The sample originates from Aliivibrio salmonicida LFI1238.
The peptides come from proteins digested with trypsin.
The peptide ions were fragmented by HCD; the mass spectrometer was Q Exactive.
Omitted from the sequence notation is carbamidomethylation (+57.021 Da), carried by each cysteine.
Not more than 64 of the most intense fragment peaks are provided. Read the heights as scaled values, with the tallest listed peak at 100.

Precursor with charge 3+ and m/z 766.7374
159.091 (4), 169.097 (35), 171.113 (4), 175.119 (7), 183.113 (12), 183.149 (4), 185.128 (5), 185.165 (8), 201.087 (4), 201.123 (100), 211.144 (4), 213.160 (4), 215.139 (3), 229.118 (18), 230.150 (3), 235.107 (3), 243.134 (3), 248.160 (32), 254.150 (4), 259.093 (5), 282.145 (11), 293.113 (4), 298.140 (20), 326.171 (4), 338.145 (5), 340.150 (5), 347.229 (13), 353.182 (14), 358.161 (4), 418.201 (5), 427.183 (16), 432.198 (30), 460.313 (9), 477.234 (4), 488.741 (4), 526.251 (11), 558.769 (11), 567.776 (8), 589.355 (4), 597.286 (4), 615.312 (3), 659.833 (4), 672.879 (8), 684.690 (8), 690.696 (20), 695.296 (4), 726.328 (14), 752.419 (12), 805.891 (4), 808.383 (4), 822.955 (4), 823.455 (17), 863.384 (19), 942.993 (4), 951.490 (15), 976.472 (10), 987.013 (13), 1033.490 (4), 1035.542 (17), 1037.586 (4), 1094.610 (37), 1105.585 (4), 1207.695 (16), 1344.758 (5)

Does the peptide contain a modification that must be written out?
Modifications to report: none.

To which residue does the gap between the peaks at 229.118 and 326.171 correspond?
A residue mass of 97.053, that of proline (P), matches the observed gap of 97.053.

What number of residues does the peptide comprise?
The peptide is 21 residues long.

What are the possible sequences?
DLPAEEVAEHIGTIAYELVTK, 99%

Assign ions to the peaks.
248.160 = y2, 347.229 = y3, 460.313 = y4, 589.355 = y5, 752.419 = y6, 823.455 = y7, 1037.586 = y9, 1094.610 = y10, 1207.695 = y11, 1344.758 = y12, 672.879 = y12 2+, 951.490 = y17 2+, 987.013 = y18 2+, 1035.542 = y19 2+, 690.696 = y19 3+, 229.118 = b2, 326.171 = b3, 526.251 = b5, 230.150 = y2-H2O, 201.123 = a2, 169.097 = int PA, 171.113 = int VA, 183.149 = int LP-CO, 185.128 = int IA, 185.165 = int LV-CO, 201.087 = int AE, 211.144 = int LP, 213.160 = int LV, 215.139 = int TI, 235.107 = int AY, 243.134 = int EL, 259.093 = int EE, 293.113 = int YE, 298.140 = int PAE, 338.145 = int AEH, 340.150 = int EEV-H2O, 358.161 = int EEV, 427.183 = int PAEE, 477.234 = int IAYE, 597.286 = int PAEEVA